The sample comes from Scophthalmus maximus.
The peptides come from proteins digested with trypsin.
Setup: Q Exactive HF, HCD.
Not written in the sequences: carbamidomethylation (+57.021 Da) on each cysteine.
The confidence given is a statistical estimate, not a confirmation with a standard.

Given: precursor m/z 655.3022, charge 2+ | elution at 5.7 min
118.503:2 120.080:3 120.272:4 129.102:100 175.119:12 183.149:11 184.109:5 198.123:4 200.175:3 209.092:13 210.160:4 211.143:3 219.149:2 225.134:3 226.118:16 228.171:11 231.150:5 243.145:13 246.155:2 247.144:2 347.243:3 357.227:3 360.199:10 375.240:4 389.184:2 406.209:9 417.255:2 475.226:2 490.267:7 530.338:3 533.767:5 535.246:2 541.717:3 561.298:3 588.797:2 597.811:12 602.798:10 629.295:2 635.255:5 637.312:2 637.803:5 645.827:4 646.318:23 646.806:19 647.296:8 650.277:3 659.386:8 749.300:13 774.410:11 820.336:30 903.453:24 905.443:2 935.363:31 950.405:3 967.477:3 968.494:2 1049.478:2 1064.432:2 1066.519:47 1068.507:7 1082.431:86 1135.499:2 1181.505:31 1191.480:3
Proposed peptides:
- KVFDANCDNAR [almost certain]
Precursor error: +1.3 ppm
Intensity explained: 41%
Precursor neutral mass: 1308.590 Da
Fragment matches: [(120.080, "F immonium"), (175.119, "y1"), (200.175, "a2"), (210.160, "b2-H2O"), (211.143, "b2-NH3"), (219.149, "int VF-CO"), (228.171, "b2"), (246.155, "y2"), (247.144, "int VF"), (347.243, "a3"), (357.227, "b3-H2O"), (360.199, "y3"), (375.240, "b3"), (475.226, "y4"), (490.267, "b4"), (541.717, "y9 2+"), (561.298, "b5"), (635.255, "y5"), (749.300, "y6"), (820.336, "y7"), (935.363, "y8"), (950.405, "b8"), (1082.431, "y9"), (1181.505, "y10")]
Likely also present: NKYEDEINKR (2+, m/z 654.83): b2 243.145, b3 406.209, y3 417.255, y4 530.338, b5 650.277, y5 659.386, y6 774.410, y7 903.453, y8 1066.519